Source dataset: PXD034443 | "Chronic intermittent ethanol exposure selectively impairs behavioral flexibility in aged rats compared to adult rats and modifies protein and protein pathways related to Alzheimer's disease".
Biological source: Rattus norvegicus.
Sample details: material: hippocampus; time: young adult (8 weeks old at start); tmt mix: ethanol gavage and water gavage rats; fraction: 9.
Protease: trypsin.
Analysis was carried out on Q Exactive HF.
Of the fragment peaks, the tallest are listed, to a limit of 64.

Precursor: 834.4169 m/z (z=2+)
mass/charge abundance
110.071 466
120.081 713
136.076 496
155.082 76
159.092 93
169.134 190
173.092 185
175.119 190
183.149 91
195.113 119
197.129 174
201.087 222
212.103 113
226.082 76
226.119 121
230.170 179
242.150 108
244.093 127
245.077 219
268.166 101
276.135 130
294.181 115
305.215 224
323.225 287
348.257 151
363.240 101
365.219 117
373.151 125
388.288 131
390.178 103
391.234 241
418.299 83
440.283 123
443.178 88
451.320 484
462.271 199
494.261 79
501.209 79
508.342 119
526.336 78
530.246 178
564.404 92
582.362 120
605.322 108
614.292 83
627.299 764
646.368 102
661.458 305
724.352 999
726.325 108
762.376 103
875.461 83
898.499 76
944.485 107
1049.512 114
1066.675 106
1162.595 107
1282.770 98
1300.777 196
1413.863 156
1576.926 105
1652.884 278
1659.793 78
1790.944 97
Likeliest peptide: ENFQLQLAPPPVAED
Certainty: more likely than not, 80%
Next best: none in contention
Annotated peaks:
530.246  y5
627.299  y6
724.352  y7
244.093  b2
944.485  b8
245.077  y2-18
226.082  b2-18
373.151  b3-18
501.209  b4-18
614.292  b5-18
268.166  int(PVA)
294.181  int(PPV)
365.219  int(PPVA)
390.178  int(NFQ)
391.234  int(PPPV)
462.271  int(PPPVA)
494.261  int(PPVAE)
120.081  immonium F